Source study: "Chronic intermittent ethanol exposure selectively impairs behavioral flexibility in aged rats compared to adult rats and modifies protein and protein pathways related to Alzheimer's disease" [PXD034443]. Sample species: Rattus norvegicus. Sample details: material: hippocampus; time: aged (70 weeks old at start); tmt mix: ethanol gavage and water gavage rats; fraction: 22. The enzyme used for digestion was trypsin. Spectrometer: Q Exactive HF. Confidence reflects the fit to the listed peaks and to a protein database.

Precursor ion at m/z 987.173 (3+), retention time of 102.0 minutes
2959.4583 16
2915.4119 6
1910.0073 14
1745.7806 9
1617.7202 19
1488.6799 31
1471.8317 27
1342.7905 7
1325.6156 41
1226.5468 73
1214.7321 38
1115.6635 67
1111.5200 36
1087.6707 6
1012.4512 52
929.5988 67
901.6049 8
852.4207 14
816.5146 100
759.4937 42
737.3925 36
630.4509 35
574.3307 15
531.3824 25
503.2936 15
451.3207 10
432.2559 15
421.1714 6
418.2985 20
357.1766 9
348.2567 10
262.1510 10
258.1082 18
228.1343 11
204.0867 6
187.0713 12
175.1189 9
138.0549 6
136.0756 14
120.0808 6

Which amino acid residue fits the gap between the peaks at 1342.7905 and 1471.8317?
The spacing of 129.0412 matches glutamate (E), whose residue mass is 129.0426.

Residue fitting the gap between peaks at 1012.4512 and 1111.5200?
The step is 99.0688; valine (V) has residue mass 99.0684 and matches it.

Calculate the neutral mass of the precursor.
2958.497 Da, where the mass equals 3 times (m/z − 1.00728).

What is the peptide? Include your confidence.
#1 [+304.2071]-ILVEGIGEVQEYVDVC[+57.0215]DYAAGLSR [confident]

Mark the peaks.
y1 (175.1189), y2 (262.1510), y4 (432.2559), y5 (503.2936), y6 (574.3307), y7 (737.3925), y8 (852.4207), y9 (1012.4512), y10 (1111.5200), y11 (1226.5468), y12 (1325.6156), y13 (1488.6799), y14 (1617.7202), y15 (1745.7806), b1 (418.2985), b2 (531.3824), b3 (630.4509), b4 (759.4937), b5 (816.5146), b6 (929.5988), b8 (1115.6635), b9 (1214.7321), b10 (1342.7905), b11 (1471.8317), a6 (901.6049), a8 (1087.6707), EG internal (187.0713), VQ internal (228.1343), QE internal (258.1082), EVQ internal (357.1766), QEY internal (421.1714), imm Y (136.0756)